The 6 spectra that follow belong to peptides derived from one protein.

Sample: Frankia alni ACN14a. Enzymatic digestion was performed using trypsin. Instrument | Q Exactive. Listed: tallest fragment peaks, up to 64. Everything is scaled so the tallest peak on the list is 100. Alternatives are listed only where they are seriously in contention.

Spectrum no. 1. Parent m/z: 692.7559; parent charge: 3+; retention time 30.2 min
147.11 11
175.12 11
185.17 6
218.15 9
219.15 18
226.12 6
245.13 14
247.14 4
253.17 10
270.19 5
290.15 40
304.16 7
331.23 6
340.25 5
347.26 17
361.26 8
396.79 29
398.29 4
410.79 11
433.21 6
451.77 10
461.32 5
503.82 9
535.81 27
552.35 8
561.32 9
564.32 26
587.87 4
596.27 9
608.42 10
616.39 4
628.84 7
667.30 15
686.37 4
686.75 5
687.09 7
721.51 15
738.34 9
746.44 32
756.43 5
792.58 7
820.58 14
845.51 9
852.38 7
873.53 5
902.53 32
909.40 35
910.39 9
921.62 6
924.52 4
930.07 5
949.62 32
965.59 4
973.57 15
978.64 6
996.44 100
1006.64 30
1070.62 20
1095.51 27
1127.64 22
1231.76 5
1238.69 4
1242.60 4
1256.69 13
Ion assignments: 147.11 -> y1 +K | 218.15 -> y2 +A | 331.23 -> y3 +L | 561.32 -> y5 +TE | 746.44 -> y7 +GK | 845.51 -> y8 +V | 902.53 -> y9 +G | 451.77 -> y9++ | 973.57 -> y10 +A | 1070.62 -> y11 +P | 535.81 -> y11++ | 1127.64 -> y12 +G | 564.32 -> y12++ | 1256.69 -> y13 +E | 628.84 -> y13++ | 270.19 -> b2 +LR | 398.29 -> b3 +K | 608.42 -> b5 +PL | 721.51 -> b6 +L | 361.26 -> b6++ | 820.58 -> b7 +V | 410.79 -> b7++ | 949.62 -> b8 +E | 1006.64 -> b9 +G | 503.82 -> b9++ | 552.35 -> b10++ +P | 587.87 -> b11++ +A | 1231.76 -> b12 +G | 616.39 -> b12++ | 873.53 -> b17++ | 930.07 -> b18++ +L | 965.59 -> b19++ +A | 1238.69 -> y13-H2O | 253.17 -> b2-NH3 | 792.58 -> a7 | 921.62 -> a8 | 978.64 -> a9 | 686.75 -> p-H2O+++ | 226.12 -> int GPA
Likeliest peptide: LRKPLLVEGPAGVGKTELAK
Estimated confidence: 99%
Looks chimeric with: AAFVSGNAAYEER (2+, m/z 692.83): 175.12 -> y1 | 290.15 -> b3 | 304.16 -> y2 | 433.21 -> y3 | 596.27 -> y4 | 667.30 -> y5 | 852.38 -> y7 | 909.40 -> y8 | 996.44 -> y9 | 1095.51 -> y10

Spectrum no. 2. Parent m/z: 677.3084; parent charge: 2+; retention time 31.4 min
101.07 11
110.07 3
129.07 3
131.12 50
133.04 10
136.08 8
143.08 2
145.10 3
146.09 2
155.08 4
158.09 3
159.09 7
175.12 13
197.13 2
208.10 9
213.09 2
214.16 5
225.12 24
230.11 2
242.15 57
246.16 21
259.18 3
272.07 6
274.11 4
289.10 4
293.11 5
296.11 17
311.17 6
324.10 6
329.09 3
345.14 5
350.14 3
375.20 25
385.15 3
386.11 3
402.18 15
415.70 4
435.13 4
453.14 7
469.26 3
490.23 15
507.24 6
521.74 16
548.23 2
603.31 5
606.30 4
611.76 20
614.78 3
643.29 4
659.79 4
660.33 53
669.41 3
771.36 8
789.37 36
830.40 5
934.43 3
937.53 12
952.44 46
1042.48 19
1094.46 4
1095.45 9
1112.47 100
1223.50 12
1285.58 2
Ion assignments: 175.12 -> y1 +R | 246.16 -> y2 +A | 375.20 -> y3 +E | 490.23 -> y4 +D | 603.31 -> y5 +L | 660.33 -> y6 +G | 789.37 -> y7 +E | 952.44 -> y8 +Y | 1112.47 -> y9 +C[+57.0215] | 242.15 -> b2 +LQ | 402.18 -> b3 +C[+57.0215] | 158.09 -> y1-NH3 | 771.36 -> y7-H2O | 934.43 -> y8-H2O | 1094.46 -> y9-H2O | 1095.45 -> y9-NH3 | 548.23 -> y9-NH3++ | 1223.50 -> y10-NH3 | 611.76 -> y10-H2O++ | 225.12 -> b2-NH3 | 385.15 -> b3-NH3 | 214.16 -> a2 | 289.10 -> int QC[+57.0215] | 293.11 -> int YE | 296.11 -> int C[+57.0215]Y-CO | 324.10 -> int C[+57.0215]Y | 350.14 -> int YEG | 435.13 -> int C[+57.0215]YE-H2O | 453.14 -> int C[+57.0215]YE | 101.07 -> imm. Q | 133.04 -> imm. C(cam) | 136.08 -> imm. Y
Likeliest peptide: LQC[+57.0215]YEGLDEAR
Estimated confidence: 99%
Looks chimeric with: ATQGC[+57.0215]GVAGWPDSHVTAC[+57.0215]R (3+, m/z 677.30): 507.24 -> y4 | 606.30 -> y5 | 830.40 -> y7 | 1042.48 -> y9 | 1285.58 -> y11

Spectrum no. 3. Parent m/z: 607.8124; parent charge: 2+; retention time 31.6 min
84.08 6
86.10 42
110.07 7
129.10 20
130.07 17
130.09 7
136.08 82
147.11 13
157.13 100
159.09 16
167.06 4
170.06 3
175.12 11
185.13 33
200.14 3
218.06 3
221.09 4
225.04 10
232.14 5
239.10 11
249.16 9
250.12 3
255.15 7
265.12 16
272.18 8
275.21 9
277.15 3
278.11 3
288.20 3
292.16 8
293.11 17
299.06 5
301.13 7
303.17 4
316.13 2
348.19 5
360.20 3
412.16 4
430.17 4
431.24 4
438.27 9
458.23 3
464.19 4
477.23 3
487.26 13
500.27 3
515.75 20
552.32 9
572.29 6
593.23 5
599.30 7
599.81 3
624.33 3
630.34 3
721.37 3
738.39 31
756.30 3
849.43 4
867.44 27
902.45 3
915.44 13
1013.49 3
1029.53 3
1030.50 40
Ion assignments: 147.11 -> y1 +K | 275.21 -> y2 +K | 438.27 -> y3 +Y | 552.32 -> y4 +N | 738.39 -> y5 +W | 867.44 -> y6 +E | 1030.50 -> y7 +Y | 515.75 -> y7++ | 572.29 -> y8++ +L | 185.13 -> b2 +AL | 348.19 -> b3 +Y | 477.23 -> b4 +E | 129.10 -> y1-H2O | 130.09 -> y1-NH3 | 721.37 -> y5-NH3 | 849.43 -> y6-H2O | 157.13 -> a2 | 599.30 -> p-NH3++ | 249.16 -> int LY-CO | 250.12 -> int NY-CO | 265.12 -> int YE-CO | 277.15 -> int LY | 278.11 -> int NY | 292.16 -> int YK | 293.11 -> int YE | 301.13 -> int WN | 316.13 -> int EW | 412.16 -> int EWN-H2O | 430.17 -> int EWN | 464.19 -> int WNY | 84.08 -> imm. K-NH3 | 86.10 -> imm. L/I | 136.08 -> imm. Y | 159.09 -> imm. W
Likeliest peptide: ALYEWNYKK
Estimated confidence: 99%

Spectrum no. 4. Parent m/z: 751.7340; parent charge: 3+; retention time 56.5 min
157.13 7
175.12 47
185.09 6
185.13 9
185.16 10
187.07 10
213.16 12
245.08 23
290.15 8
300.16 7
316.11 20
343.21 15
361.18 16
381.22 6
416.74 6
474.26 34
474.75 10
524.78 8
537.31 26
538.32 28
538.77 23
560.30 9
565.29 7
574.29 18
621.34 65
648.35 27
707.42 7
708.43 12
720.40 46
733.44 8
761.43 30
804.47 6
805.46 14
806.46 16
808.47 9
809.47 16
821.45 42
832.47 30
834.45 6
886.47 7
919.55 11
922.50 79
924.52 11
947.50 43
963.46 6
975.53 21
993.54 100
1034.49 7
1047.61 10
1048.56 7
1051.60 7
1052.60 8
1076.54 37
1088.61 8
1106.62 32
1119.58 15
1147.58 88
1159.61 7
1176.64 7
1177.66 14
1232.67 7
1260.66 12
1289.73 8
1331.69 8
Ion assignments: 175.12 -> y1 +R | 290.15 -> y2 +D | 361.18 -> y3 +A | 621.34 -> y5 +FL | 720.40 -> y6 +V | 821.45 -> y7 +T | 922.50 -> y8 +T | 993.54 -> y9 +A | 1106.62 -> y10 +I | 1177.66 -> y11 +A | 648.35 -> b6 | 761.43 -> b7 +L | 381.22 -> b7++ | 832.47 -> b8 +A | 416.74 -> b8++ | 947.50 -> b9 +D | 1076.54 -> b10 +E | 538.77 -> b10++ | 1147.58 -> b11 +A | 574.29 -> b11++ | 1260.66 -> b12 +I | 1331.69 -> b13 +A | 975.53 -> y9-H2O | 1088.61 -> y10-H2O | 565.29 -> b11-H2O++ | 733.44 -> a7 | 804.47 -> a8 | 1119.58 -> a11 | 1232.67 -> a12 | 157.13 -> int LA-CO | 185.13 -> int LA | 187.07 -> int AD | 245.08 -> int DE | 300.16 -> int LAD | 316.11 -> int ADE
Likeliest peptide: LRGTGYLADEAIATTVFLADR
Estimated confidence: 99%

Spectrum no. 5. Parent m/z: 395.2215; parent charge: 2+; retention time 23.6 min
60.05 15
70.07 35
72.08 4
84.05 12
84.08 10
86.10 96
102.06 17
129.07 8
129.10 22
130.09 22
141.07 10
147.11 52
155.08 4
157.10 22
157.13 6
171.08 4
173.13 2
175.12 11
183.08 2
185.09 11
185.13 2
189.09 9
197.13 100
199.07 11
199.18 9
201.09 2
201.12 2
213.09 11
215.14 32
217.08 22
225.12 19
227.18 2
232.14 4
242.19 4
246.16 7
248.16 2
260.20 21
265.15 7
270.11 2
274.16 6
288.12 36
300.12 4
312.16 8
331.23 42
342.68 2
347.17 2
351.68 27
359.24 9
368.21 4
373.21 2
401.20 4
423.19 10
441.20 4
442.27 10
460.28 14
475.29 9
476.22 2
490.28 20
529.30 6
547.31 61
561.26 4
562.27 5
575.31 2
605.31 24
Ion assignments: 147.11 -> y1 +K | 260.20 -> y2 +L | 331.23 -> y3 +A | 460.28 -> y4 +E | 547.31 -> y5 +S | 274.16 -> y5++ | 129.10 -> y1-H2O | 130.09 -> y1-NH3 | 242.19 -> y2-H2O | 442.27 -> y4-H2O | 529.30 -> y5-H2O | 265.15 -> y5-H2O++ | 225.12 -> b2-H2O | 312.16 -> b3-H2O | 441.20 -> b4-H2O | 102.06 -> a1 | 215.14 -> a2 | 157.13 -> int AL-CO | 173.13 -> int LS-CO | 183.08 -> int EA-H2O | 185.13 -> int AL | 189.09 -> int SE-CO | 199.07 -> int SE-H2O | 201.09 -> int EA | 201.12 -> int LS | 217.08 -> int SE | 270.11 -> int SEA-H2O | 288.12 -> int SEA | 401.20 -> int LSEA | 60.05 -> imm. S | 84.05 -> imm. E-H2O | 84.08 -> imm. K-NH3 | 86.10 -> imm. L/I
Likeliest peptide: ELSEALK
Estimated confidence: 99%

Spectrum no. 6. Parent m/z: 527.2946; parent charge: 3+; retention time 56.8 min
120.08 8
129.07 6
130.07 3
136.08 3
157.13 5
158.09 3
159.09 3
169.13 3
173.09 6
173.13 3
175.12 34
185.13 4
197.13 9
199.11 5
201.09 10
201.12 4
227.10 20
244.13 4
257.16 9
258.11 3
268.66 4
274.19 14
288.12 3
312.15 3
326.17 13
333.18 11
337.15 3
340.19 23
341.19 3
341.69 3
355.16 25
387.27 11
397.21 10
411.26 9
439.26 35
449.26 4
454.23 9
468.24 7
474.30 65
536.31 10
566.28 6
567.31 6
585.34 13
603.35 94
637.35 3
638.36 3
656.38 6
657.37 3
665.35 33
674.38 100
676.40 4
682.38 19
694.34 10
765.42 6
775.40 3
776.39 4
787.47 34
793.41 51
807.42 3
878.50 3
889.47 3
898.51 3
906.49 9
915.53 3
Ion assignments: 175.12 -> y1 +R | 274.19 -> y2 +V | 387.27 -> y3 +L | 474.30 -> y4 +S | 603.35 -> y5 +E | 674.38 -> y6 +A | 787.47 -> y7 +L | 915.53 -> y8 +Q | 197.13 -> b2 +VP | 326.17 -> b3 +E | 439.26 -> b4 +L | 536.31 -> b5 +P | 665.35 -> b6 +E | 793.41 -> b7 +Q | 906.49 -> b8 +L | 158.09 -> y1-NH3 | 257.16 -> y2-NH3 | 585.34 -> y5-H2O | 656.38 -> y6-H2O | 898.51 -> y8-NH3 | 449.26 -> y8-H2O++ | 775.40 -> b7-H2O | 776.39 -> b7-NH3 | 889.47 -> b8-NH3 | 169.13 -> a2 | 411.26 -> a4 | 637.35 -> a6 | 765.42 -> a7 | 878.50 -> a8 | 157.13 -> int LA-CO | 173.09 -> int AE-CO | 173.13 -> int SL-CO | 185.13 -> int LA | 199.11 -> int PE-CO | 201.09 -> int AE | 201.12 -> int SL | 227.10 -> int PE | 258.11 -> int EQ | 288.12 -> int AES | 337.15 -> int PEQ-H2O | 340.19 -> int PEL | 355.16 -> int PEQ | 468.24 -> int LPEQ | 566.28 -> int PELPE | 694.34 -> int PELPEQ
Likeliest peptide: VPELPEQLAESLVR
Estimated confidence: 95%
Competing matches: PVELPEQLAESLVR (confidence 5%)

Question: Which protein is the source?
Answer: AAA+ ATPase domain-containing protein (FRAAL1932, Q0RPF1).

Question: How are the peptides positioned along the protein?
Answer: LRGTGYLADEAIATTVFLADR (26-46), LRKPLLVEGPAGVGKTELAK (47-66), LQCYEGLDEAR (79-89), ALYEWNYKK (90-98), ELSEALK (195-201), VPELPEQLAESLVR (225-238).

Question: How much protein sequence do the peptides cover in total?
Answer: covered=82; length=303 residues; coverage=27%